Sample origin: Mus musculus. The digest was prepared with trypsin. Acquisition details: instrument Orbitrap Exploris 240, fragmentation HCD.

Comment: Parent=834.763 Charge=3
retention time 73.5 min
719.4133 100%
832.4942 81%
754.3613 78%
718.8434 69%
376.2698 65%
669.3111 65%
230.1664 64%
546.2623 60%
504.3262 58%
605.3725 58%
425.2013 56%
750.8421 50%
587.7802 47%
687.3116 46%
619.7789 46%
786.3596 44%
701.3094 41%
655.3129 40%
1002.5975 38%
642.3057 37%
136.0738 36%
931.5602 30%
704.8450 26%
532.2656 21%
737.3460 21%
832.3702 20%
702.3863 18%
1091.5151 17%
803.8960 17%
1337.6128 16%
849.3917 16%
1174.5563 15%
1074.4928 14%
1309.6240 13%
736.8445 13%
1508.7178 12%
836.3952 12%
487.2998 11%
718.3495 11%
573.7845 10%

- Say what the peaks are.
  376.2698 → y1 +K[TMT6plex]
504.3262 → y2 +Q
605.3725 → y3 +T
719.4133 → y4 +N
832.4942 → y5 +L
931.5602 → y6 +V
1002.5975 → y7 +A
849.3917 → b5
425.2013 → b5^2+
1091.5151 → b7 +LE
546.2623 → b7^2+
619.7789 → b8^2+ +M[Oxidation]
701.3094 → b9^2+ +Y
750.8421 → b10^2+ +V
786.3596 → b11^2+ +A
487.2998 → y2-NH3
702.3863 → y4-NH3
832.3702 → b5-NH3
1074.4928 → b7-NH3
1174.5563 → b8-CH4SO
1337.6128 → b9-CH4SO
136.0738 → imm. Y
230.1664 → whole tag

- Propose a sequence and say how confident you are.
  [TMT6plex]-SC[Carbamidomethyl]RTDLEM[Oxidation]YVAVLNTQK[TMT6plex] [very strong, 99%]